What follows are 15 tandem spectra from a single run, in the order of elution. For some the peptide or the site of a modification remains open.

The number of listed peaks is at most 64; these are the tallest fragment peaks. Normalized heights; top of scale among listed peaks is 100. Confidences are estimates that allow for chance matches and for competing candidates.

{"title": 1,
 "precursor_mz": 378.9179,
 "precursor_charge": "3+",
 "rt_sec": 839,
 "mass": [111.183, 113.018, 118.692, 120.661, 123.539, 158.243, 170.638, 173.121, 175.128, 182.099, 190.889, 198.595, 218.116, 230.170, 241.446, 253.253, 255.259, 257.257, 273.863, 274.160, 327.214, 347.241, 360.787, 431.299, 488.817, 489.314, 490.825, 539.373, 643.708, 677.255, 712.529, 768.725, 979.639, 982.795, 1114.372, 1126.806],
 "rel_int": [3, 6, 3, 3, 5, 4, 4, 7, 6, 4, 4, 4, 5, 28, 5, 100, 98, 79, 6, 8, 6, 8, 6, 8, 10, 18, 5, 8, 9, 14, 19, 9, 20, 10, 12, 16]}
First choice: no reliable match

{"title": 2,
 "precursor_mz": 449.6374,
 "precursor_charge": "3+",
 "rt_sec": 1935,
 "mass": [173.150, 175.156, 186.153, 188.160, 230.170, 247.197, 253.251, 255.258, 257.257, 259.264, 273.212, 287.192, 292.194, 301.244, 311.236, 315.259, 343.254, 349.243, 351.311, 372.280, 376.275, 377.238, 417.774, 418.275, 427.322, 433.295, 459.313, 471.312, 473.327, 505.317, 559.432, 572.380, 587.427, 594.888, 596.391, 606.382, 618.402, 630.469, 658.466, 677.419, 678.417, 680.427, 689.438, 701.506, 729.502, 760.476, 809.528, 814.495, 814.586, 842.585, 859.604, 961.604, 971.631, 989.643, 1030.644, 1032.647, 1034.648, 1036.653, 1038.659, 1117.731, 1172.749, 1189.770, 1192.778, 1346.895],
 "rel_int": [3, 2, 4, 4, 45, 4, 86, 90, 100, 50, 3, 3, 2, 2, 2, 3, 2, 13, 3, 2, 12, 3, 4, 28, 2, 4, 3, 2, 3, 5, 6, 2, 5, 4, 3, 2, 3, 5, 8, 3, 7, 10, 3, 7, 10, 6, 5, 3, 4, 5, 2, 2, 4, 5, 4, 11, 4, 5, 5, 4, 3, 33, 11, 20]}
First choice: unidentified

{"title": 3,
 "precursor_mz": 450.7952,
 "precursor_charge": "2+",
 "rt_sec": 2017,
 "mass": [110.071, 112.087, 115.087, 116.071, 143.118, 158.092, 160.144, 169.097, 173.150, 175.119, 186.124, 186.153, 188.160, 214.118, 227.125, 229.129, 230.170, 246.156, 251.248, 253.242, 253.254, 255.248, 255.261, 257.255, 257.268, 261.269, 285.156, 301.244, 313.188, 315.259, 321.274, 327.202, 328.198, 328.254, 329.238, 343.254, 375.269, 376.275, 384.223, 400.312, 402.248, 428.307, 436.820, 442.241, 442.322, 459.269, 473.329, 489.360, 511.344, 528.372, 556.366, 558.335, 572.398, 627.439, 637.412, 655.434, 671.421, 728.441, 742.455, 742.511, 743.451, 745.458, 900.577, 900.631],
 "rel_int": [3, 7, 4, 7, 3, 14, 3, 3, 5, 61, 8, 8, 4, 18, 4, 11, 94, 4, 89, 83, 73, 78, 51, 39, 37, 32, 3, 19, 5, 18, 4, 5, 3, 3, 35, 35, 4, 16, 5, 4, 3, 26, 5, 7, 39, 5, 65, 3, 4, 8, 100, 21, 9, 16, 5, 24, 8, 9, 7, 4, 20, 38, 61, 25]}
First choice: (tmt)-VVAGVAR
P(correct): 0.90
Modifications: a TMT 6/10/11-plex tag on the N-terminus | Theoretical neutral mass: 899.5755 Da | Error: +0.3 ppm | Source protein: Uncharacterized protein (KIW84_042657, A0A9D5AQS9) | Residues the ladder does not order: none
Assignments: imm R-NH3 (112.087); y1-NH3 (158.092); y1 (175.119); y2-NH3 (229.129); tag ion (230.170); y2 (246.156); a1 (301.244); internal VAGV (327.202); y3-NH3 (328.198); b1 (329.238); a2 (400.312); y4 (402.248); b2 (428.307); a4 (528.372); b4 (556.366); a5 (627.439); b5 (655.434); p (900.577)

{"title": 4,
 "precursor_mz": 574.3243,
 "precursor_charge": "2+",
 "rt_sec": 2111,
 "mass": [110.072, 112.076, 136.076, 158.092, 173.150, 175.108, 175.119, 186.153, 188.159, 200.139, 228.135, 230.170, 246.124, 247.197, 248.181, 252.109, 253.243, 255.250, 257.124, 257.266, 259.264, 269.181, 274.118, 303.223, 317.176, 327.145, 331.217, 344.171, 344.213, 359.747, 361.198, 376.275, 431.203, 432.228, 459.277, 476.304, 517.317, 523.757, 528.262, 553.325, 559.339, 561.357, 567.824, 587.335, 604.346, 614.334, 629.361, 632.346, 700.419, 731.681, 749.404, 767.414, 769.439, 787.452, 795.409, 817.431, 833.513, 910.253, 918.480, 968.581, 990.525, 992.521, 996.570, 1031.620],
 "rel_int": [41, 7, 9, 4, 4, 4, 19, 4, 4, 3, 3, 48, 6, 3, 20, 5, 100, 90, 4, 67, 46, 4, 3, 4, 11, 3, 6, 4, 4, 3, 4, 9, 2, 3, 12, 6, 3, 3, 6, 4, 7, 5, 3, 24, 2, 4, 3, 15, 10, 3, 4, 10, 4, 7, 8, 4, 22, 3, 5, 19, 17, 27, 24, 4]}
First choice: (tmt)-TQQISWR
P(correct): 0.90
Modifications: a TMT 6/10/11-plex tag on the N-terminus | Theoretical neutral mass: 1146.6348 Da | Error: -0.7 ppm | Source protein: 26S proteasome non-ATPase regulatory subunit 7 A (KIW84_021159, A0A9D4YBK0) | Residues the ladder does not order: none
Assignments: y1-NH3 (158.092); y1 (175.119); tag ion (230.170); a1 (303.223); b1 (331.217); y2-NH3 (344.171); y2 (361.198); y3-NH3 (431.203); b2 (459.277); a3 (559.339); b3 (587.335); b4 (700.419); b5-H2O (769.439); b5 (787.452); y6 (817.431)

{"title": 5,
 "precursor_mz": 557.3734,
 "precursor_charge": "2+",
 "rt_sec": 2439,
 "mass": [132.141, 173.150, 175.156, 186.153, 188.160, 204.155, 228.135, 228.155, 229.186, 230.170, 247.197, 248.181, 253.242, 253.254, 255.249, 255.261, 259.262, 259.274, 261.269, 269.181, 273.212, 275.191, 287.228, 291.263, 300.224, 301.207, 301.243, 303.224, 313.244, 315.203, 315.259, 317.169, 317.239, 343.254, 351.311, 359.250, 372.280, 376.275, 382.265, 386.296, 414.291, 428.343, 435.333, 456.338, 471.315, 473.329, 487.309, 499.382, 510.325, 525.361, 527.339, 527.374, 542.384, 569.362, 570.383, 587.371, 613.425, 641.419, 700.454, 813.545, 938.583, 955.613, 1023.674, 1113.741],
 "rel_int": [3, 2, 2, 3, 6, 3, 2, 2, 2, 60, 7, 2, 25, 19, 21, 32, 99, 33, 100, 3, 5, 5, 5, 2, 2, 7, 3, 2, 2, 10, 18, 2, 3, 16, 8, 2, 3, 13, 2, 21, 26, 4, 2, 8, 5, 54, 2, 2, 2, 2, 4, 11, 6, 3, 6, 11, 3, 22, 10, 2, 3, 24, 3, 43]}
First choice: (tmt)-AILGGPK(tmt)
P(correct): 0.65
Other possibilities: something else (0.35)
Assignments: internal LGG (228.135); tag ion (230.170); a1 (273.212); b1 (301.207); y1-NH3 (359.250); y1 (376.275); a2 (386.296); b2 (414.291); y2 (473.329); a3 (499.382); b3 (527.374); y4-H2O (569.362); y4 (587.371); a5 (613.425); b5 (641.419); y5 (700.454); y6 (813.545); p (1113.741)

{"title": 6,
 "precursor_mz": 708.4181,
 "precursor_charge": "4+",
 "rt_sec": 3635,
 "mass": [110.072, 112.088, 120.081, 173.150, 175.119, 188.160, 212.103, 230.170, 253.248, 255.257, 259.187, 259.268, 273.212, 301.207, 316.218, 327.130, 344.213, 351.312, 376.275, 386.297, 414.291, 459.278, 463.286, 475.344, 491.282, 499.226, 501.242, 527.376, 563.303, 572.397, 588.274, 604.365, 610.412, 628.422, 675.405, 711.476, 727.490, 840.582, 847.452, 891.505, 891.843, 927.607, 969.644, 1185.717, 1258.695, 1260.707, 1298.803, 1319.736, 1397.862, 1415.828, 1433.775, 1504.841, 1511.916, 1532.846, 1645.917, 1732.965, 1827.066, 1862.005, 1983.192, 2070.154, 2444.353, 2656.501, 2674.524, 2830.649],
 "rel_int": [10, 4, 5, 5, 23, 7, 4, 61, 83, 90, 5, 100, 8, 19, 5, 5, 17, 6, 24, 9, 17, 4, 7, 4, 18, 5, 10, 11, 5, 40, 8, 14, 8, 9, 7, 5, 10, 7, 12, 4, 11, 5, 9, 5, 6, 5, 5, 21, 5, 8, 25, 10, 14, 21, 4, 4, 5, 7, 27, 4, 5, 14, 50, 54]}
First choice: no confident match

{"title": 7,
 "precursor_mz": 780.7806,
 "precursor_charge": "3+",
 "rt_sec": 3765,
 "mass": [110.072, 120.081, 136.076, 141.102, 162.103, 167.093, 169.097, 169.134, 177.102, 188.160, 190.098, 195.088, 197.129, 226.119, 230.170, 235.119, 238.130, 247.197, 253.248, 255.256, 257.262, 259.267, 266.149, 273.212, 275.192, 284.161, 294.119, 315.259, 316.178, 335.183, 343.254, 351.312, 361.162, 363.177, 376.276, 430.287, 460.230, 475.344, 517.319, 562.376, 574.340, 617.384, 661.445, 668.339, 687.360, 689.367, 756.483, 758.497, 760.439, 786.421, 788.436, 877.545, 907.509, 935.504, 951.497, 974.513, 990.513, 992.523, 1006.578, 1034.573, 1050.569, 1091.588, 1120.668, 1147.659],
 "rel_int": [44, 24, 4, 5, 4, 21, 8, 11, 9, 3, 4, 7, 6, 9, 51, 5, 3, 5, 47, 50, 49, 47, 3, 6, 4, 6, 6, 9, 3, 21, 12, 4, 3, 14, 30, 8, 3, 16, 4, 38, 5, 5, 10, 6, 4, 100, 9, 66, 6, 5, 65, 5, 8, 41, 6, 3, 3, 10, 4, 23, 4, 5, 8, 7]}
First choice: unidentified

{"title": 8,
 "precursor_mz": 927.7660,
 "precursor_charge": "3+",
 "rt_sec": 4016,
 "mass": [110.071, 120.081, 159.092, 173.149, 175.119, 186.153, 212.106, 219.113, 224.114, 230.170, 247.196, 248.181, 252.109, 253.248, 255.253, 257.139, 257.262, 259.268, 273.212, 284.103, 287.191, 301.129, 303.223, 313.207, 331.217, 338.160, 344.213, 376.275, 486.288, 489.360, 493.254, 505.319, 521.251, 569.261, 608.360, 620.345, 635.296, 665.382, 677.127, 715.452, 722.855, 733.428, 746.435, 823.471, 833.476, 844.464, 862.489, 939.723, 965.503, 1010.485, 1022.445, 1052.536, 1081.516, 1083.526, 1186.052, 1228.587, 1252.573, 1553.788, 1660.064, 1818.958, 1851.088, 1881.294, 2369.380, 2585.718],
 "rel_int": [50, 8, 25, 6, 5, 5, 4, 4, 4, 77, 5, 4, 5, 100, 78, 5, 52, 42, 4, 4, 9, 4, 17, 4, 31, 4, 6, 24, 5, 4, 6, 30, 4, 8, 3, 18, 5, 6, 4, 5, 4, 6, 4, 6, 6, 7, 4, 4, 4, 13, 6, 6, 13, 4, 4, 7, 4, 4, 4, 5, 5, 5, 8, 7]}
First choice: [+229.1629]-TPPM[+15.9949]GWNSWNHFAC[+45.9877]QIDEK[+229.1629]
P(correct): 0.90
Assignments: imm H (110.071); imm F (120.081); imm W (159.092); tag ion (230.170); a1 (303.223); b1 (331.217); y1 (376.275); y2 (505.319); b4-CH4SO (608.360); y3 (620.345); b5-CH4SO (665.382); y4 (733.428); y5-NH3 (844.464); b7-CH4SO (965.503); y6 (1010.485); b8-CH4SO (1052.536); y7 (1081.516); y8 (1228.587)

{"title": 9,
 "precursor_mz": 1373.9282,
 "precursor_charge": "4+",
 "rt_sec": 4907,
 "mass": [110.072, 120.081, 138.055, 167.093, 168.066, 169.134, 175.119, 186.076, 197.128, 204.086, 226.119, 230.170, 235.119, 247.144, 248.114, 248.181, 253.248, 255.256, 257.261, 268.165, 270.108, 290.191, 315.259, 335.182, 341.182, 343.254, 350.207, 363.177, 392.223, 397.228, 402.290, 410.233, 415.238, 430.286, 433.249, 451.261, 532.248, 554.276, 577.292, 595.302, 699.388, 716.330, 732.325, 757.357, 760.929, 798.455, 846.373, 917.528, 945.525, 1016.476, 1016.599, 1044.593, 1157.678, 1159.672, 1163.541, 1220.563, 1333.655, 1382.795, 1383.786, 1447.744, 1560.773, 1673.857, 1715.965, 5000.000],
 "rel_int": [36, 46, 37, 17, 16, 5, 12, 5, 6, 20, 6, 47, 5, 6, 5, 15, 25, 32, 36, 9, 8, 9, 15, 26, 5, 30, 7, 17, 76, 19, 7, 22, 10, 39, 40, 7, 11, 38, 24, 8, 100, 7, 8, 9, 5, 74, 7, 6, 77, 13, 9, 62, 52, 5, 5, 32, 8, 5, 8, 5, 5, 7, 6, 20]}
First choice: no confident match

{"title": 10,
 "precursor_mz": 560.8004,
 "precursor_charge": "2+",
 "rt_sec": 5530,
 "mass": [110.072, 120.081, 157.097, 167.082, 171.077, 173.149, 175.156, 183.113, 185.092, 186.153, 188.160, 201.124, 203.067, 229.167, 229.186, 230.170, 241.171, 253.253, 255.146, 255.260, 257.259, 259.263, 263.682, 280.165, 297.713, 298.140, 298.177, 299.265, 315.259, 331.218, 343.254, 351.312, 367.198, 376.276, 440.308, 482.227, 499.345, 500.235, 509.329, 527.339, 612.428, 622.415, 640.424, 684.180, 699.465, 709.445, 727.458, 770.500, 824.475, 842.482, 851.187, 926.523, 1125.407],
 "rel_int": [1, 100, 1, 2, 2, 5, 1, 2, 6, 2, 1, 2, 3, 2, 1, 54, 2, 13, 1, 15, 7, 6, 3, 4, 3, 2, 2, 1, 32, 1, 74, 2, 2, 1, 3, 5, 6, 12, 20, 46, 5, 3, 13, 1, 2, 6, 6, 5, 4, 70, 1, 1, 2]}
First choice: unknown

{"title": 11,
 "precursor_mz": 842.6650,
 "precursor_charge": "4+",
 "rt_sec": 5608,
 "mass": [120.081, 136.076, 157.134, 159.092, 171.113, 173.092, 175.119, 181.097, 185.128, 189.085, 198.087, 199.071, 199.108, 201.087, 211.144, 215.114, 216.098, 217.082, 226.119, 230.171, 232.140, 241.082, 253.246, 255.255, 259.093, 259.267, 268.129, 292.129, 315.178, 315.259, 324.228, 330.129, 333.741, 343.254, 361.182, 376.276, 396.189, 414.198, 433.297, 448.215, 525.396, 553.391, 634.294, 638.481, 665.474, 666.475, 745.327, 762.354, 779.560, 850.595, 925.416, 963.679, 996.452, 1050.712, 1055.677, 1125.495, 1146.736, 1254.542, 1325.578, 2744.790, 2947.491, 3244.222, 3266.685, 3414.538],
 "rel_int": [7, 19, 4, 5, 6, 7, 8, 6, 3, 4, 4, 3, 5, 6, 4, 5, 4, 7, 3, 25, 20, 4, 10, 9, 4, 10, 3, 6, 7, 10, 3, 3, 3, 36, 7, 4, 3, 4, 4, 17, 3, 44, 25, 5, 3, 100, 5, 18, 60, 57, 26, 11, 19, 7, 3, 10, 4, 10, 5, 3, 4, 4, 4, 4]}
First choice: [+229.1629]-LPILIHFHGGGFC[+45.9877]ITEPDC[+45.9877]FM[+15.9949]YYK[+229.1629]
P(correct): 0.60
Other possibilities: something else (0.40)
Assignments: imm F (120.081); imm Y (136.076); tag ion (230.171); a1 (315.259); internal PIL (324.228); b1 (343.254); y1 (376.276); a3 (525.396); b3 (553.391); a4 (638.481); b4 (666.475); b5 (779.560)

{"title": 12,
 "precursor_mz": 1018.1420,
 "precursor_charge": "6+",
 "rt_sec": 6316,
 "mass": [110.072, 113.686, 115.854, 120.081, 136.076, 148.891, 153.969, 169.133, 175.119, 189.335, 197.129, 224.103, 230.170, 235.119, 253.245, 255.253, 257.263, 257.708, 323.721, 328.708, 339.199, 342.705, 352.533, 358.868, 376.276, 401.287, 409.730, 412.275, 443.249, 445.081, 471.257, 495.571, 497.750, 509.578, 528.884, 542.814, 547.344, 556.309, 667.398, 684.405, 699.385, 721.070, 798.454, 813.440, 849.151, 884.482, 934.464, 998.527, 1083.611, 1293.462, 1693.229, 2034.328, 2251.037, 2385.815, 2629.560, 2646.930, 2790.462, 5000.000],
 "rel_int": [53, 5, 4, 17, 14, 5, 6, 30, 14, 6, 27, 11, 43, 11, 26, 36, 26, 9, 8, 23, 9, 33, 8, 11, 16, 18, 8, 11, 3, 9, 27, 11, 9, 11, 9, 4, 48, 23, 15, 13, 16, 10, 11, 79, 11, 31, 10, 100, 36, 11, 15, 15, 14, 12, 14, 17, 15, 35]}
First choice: unidentified

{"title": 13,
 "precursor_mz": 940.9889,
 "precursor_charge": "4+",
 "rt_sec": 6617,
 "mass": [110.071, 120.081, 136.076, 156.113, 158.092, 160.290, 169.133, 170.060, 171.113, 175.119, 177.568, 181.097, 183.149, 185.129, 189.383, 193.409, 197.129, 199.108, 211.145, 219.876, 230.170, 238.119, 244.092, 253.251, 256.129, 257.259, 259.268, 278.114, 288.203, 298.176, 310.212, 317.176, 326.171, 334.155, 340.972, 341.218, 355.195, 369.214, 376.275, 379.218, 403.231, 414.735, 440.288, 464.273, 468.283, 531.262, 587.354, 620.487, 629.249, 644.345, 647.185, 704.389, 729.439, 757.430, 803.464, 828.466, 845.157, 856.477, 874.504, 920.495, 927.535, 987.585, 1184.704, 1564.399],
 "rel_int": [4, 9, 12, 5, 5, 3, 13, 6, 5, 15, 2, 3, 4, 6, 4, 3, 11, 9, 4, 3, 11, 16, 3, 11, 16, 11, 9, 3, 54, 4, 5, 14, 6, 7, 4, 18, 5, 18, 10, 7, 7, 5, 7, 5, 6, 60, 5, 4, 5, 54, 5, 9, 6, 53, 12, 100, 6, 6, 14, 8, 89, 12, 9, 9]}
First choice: unidentified

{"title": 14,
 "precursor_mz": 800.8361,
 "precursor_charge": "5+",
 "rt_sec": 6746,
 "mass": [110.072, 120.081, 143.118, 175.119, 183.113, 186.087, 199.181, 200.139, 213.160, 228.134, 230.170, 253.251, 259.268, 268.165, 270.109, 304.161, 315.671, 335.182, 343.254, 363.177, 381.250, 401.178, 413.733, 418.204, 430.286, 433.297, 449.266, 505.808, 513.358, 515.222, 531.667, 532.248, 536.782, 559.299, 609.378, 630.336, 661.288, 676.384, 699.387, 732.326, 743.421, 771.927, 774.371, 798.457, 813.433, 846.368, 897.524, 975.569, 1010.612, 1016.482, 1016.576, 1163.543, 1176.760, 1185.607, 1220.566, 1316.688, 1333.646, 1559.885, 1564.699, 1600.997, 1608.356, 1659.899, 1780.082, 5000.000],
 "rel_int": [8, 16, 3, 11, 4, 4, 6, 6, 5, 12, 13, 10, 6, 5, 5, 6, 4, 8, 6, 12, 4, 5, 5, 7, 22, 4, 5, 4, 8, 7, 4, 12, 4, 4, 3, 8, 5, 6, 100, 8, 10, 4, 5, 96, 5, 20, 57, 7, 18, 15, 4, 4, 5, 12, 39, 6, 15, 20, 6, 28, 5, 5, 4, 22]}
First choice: unidentified
A peptide near this m/z would explain some peaks: (tmt)-LSPGDVVIIPAGHPVAITASSNLNLLGFGINAENNER, 5+, precursor 800.64. Ions: y1 (175.119); y2 (304.161); y3 (418.204); b2 (430.286); y4 (532.248); y5 (661.288); b5 (699.387); y6 (732.326); b6 (798.457); y7 (846.368); b7 (897.524); b8 (1010.612); y9 (1016.482); y10 (1163.543); y11 (1220.566); y12 (1333.646)

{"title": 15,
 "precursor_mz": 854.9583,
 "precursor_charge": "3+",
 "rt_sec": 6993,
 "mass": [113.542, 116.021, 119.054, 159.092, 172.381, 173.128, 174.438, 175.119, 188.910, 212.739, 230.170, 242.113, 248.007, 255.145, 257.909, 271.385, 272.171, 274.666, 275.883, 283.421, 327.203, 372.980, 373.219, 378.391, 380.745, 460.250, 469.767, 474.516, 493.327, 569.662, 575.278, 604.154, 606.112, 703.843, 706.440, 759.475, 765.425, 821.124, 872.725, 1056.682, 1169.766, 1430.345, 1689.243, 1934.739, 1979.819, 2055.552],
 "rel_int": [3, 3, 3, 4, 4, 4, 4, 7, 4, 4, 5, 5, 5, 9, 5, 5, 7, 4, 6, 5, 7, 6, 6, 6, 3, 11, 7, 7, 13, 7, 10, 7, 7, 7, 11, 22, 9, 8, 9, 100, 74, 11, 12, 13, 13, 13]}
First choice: not identified

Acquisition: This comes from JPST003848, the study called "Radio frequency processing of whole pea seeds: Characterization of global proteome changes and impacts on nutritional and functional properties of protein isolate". Species of origin: Lathyrus oleraceus subsp. oleraceus. Conditions of this sample: material: seed protein isolate. Protein digestion was performed with trypsin. Instrument for these spectra: Q Exactive.